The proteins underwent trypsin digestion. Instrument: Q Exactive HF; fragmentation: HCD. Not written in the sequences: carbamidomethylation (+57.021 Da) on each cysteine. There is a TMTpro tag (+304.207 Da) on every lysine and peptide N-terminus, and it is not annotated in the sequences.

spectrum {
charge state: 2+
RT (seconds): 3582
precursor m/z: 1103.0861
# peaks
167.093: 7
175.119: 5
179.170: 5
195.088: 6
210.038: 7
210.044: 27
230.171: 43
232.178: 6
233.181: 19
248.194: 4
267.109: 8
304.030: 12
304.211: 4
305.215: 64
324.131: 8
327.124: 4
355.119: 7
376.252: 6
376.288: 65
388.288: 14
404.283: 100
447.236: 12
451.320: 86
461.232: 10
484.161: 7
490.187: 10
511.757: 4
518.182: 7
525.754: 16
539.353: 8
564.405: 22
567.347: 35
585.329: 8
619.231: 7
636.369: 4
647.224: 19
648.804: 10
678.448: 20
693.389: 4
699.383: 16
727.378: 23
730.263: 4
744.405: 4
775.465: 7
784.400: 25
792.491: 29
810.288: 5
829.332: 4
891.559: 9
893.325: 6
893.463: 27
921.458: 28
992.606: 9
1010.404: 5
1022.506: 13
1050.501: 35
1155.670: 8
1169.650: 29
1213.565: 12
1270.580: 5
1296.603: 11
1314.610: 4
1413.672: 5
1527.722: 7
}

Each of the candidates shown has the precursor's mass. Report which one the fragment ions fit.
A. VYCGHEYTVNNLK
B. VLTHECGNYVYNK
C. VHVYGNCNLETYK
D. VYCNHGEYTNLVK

The peptide is VYCGHEYTVNNLK (A). Counting the matched b and y ions gives 18 for A, 2 for B, 2 for C and 4 for D.

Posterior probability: 99%
Fragment matches:
451.32	y1+
564.41	y2+
678.45	y3+
792.49	y4+
891.56	y5+
992.61	y6+
1155.67	y7+
404.28	b1+
567.35	b2+
727.38	b3+
784.40	b4+
921.46	b5+
1050.50	b6+
525.75	b6++
1213.57	b7+
1314.61	b8+
1413.67	b9+
1527.72	b10+
775.47	y4-NH3+
1296.60	b8-H2O+
648.80	b8-H2O++
376.29	a1+
539.35	a2+
699.38	a3+
893.46	a5+
1022.51	a6+
167.09	int. GH-CO
195.09	int. GH
267.11	int. HE
324.13	int. GHE
355.12	int. CGH
484.16	int. CGHE
518.18	int. YCGH
305.22	whole tag